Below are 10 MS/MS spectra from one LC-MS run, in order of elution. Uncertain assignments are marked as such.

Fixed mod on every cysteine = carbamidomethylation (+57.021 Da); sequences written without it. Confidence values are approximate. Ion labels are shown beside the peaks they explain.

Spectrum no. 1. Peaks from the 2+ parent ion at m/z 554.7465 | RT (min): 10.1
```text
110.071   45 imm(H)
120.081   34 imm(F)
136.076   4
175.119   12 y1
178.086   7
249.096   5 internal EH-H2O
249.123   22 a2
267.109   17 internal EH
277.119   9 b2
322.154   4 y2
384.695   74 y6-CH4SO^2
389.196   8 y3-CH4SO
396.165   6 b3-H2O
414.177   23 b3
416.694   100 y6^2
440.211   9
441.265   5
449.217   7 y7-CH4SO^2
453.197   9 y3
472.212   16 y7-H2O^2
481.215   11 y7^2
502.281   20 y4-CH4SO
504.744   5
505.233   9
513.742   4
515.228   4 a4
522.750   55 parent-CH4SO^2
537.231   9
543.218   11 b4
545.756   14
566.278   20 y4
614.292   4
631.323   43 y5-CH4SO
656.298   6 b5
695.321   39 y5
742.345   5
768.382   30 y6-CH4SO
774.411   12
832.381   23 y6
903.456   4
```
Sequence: FEHELMM[Oxidation]R
ID confidence: favoured
Alternative assignments: FEHELM[Oxidation]MR - outside chance
The site of the modification is ambiguous.
Observed mass: 1107.478 Da

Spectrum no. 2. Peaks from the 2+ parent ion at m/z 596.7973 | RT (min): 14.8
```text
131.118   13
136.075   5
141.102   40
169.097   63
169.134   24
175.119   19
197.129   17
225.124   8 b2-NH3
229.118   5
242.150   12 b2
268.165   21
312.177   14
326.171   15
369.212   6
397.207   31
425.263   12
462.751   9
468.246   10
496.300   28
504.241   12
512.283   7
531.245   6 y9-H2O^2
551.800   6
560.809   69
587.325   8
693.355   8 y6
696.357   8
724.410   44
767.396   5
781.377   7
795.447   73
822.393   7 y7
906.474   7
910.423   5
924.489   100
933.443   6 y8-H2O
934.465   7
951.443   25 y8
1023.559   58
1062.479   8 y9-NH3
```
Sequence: LQEEGDQFVK
ID confidence: probable
Mass error: +2.4 ppm | Intensity explained: 10% | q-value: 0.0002 | Observed mass: 1191.580 Da
Looks chimeric with: APVEAEVAIHR, charge 2, m/z 596.33; its peaks: b2 169.097, y1 175.119, b3 268.165, y2 312.177, b4 397.207, y3 425.263, b5 468.246, y4 496.300, b7 696.357, y6 724.410, b8 767.396, y7 795.447, y8 924.489, y9 1023.559

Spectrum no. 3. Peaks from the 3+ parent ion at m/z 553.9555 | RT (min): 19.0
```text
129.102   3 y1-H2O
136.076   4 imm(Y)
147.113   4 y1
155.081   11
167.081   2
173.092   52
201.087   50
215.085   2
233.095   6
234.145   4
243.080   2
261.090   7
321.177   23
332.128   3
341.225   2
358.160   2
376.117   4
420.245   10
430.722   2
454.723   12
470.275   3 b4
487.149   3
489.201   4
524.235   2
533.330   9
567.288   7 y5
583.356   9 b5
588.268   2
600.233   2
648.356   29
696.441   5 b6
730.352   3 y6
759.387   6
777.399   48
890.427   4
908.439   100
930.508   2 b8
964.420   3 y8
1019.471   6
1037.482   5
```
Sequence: RIEAIISM[Oxidation]YPEGHK
ID confidence: probable
Mass error: -0.2 ppm | Intensity explained: 9% | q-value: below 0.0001 | Observed mass: 1658.845 Da
Looks chimeric with: AEMEDLVSSK, charge 2, m/z 554.76; its peaks: b2 201.087, y2 234.145, y3 321.177, b3 332.128, y4 420.245, y5 533.330, y6 648.356, y7 777.399, y8 908.439, y9 1037.482

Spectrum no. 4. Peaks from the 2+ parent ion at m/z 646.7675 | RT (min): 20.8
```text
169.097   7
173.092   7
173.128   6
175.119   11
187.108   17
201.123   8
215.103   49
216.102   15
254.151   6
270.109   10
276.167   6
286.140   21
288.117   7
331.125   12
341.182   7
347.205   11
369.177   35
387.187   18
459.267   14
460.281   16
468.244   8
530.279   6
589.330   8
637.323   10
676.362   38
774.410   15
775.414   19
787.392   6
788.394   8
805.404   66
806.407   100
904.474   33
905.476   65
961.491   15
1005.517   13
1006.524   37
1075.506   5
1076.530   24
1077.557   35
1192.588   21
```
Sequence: MDQYFAQM[Oxidation]DK
ID confidence: uncertain
Alternative assignments: M[Oxidation]DQYFAQMDK - outside chance
The site of the modification is ambiguous.
Observed mass: 1291.520 Da
Looks chimeric with: VDATVESEIATR, charge 2, m/z 645.83; its peaks: y1 175.119, b2 215.103, y2 276.167, b3 286.140, y3 347.205, b4 387.187, y5 589.330, y6 676.362, y7 805.404, y8 904.474, y9 1005.517

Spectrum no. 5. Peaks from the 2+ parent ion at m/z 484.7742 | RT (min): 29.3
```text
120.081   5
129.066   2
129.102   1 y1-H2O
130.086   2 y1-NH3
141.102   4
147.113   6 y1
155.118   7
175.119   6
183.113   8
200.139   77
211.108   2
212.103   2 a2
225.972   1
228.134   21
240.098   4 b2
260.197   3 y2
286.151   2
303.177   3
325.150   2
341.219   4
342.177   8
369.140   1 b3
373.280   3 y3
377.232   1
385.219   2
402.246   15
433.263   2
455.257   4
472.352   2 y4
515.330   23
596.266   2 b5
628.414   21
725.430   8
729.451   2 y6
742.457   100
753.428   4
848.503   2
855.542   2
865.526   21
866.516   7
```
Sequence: [Gln->pyro-Glu]-QQEQVLLK
ID confidence: probable
Mass error: +0.0 ppm | Intensity explained: 7% | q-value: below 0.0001 | Observed mass: 967.534 Da
Looks chimeric with: NINLIVQR, charge 2, m/z 485.30; its peaks: y1 175.119, b2 228.134, y2 303.177, b3 342.177, y3 402.246, b4 455.257, y4 515.330, y5 628.414, y6 742.457, y7 855.542

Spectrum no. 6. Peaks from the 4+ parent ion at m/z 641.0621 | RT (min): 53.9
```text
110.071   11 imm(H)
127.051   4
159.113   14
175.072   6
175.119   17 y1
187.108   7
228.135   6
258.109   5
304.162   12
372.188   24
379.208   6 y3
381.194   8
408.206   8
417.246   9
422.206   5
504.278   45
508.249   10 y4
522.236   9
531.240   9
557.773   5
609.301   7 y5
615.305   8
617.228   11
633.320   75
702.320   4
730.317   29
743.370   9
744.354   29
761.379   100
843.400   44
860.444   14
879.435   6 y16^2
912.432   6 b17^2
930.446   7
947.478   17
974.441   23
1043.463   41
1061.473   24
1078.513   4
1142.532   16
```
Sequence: GDTVFFHPLLIHGSGMNETEGFR
ID confidence: probable
Mass error: +0.9 ppm | Intensity explained: 9% | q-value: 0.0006 | Observed mass: 2560.219 Da

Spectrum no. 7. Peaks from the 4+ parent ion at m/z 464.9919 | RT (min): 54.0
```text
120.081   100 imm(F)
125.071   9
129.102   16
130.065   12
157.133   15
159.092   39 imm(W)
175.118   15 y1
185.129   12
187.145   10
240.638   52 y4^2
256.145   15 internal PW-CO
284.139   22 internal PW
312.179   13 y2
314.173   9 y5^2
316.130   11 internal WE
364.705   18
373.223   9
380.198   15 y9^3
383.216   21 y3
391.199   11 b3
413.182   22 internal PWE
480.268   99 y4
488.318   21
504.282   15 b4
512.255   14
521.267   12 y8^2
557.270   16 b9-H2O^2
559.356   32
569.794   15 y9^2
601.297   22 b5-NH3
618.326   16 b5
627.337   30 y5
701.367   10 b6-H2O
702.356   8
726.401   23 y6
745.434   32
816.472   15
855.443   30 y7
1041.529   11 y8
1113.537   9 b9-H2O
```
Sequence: KFDLNTPWEVFPAHR
ID confidence: secure
Mass error: +0.8 ppm | Intensity explained: 75% | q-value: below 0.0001 | Observed mass: 1855.938 Da

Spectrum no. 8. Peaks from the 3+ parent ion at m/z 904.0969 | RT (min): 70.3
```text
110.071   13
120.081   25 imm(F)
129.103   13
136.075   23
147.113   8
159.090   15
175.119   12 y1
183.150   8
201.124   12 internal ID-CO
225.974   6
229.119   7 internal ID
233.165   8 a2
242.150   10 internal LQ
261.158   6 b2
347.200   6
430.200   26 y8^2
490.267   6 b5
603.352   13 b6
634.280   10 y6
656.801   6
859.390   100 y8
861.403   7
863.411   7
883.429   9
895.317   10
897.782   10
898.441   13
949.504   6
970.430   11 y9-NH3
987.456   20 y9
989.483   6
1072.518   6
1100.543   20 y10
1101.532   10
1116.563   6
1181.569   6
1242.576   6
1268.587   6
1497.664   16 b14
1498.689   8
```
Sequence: IFTAGIDLM[Oxidation]DM[Oxidation]AADILQPQGDDTAR
ID confidence: probable
Mass error: +2.3 ppm | Intensity explained: 58% | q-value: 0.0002 | Observed mass: 2709.269 Da

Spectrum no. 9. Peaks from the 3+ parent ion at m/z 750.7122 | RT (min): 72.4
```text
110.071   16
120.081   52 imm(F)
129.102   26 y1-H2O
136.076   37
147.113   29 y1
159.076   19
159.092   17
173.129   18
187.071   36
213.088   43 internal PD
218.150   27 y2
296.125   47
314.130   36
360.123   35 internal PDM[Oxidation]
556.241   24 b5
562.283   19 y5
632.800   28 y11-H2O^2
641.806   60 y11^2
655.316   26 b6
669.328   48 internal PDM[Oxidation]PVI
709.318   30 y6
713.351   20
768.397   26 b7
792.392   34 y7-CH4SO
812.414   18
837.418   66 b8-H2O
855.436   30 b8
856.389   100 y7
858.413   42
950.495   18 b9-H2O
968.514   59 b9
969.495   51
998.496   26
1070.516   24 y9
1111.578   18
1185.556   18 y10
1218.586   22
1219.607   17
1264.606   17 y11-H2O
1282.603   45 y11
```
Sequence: VPDM[Oxidation]PVISLPDTLFM[Oxidation]NTEAK
ID confidence: probable
Mass error: +8.4 ppm | Intensity explained: 67% | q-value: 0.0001 | Observed mass: 2249.115 Da

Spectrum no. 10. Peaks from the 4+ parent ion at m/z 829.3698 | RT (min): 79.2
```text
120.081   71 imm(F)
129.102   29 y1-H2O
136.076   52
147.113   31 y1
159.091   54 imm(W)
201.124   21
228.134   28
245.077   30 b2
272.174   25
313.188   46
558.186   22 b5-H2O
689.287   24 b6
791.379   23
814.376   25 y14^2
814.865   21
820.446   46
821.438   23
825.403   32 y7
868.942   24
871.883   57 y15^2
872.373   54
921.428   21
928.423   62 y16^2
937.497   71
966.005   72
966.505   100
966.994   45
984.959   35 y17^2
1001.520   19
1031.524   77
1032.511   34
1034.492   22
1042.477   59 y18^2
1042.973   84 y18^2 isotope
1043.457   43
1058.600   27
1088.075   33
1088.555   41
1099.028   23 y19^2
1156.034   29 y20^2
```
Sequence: EDMEALWENLDIIDCFATDHAPHSVEEK
ID confidence: probable
Mass error: -1.3 ppm | Intensity explained: 41% | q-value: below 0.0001 | Observed mass: 3313.450 Da

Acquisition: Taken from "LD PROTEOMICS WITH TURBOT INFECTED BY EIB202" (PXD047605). The sample originates from Scophthalmus maximus. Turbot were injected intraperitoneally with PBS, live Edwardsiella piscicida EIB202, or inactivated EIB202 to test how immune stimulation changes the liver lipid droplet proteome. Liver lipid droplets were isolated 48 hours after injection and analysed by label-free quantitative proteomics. Experimental condition: material: liver lipid droplets; time: 48 hours post-injection; treatment: PBS injection (control). Peptides were generated by digestion with trypsin. MS instrument: Q Exactive HF | fragmentation: HCD.